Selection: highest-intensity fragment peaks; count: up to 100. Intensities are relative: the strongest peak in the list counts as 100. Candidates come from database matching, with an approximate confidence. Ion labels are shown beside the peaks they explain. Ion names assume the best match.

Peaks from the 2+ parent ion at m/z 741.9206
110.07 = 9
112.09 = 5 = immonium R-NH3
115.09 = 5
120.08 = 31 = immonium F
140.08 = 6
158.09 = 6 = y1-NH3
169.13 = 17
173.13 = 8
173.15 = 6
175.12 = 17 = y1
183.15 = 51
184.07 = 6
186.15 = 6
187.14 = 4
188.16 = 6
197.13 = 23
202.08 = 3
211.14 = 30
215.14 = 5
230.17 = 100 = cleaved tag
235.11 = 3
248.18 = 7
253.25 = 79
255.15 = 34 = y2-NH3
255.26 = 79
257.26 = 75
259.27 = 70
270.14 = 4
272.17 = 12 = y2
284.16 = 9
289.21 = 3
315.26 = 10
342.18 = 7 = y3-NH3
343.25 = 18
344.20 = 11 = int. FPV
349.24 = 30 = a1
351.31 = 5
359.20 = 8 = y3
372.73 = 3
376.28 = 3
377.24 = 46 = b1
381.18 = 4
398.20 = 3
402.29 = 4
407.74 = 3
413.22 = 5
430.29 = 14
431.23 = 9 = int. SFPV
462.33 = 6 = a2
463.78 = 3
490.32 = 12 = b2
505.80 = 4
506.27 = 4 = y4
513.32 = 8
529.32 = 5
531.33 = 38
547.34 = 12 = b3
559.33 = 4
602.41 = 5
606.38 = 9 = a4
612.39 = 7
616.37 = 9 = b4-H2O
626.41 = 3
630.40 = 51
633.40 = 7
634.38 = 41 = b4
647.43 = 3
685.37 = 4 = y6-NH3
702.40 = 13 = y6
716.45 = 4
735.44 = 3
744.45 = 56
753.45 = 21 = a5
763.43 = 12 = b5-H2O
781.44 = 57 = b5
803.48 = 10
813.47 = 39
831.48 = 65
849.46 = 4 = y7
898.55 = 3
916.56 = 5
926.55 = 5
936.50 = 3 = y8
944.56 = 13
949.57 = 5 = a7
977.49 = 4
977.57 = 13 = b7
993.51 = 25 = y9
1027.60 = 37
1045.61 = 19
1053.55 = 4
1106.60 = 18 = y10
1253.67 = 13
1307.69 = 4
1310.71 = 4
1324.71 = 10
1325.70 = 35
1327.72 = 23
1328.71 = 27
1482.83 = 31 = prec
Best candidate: (+229.16)-FIGSFPVFSPR
Certainty: 0.99
Also possible: none in contention
Molecular formula: C70[13C]4H108N15[15N]O16 | Monoisotopic mass: 1481.8234 Da | Mass error: +2.2 ppm | Residues whose order the peaks leave open: P6-V7

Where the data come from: The sample was prepared from Lathyrus oleraceus subsp. oleraceus. Sample conditions: material: seed protein isolate. For digestion, trypsin was used. Acquisition was done on Q Exactive.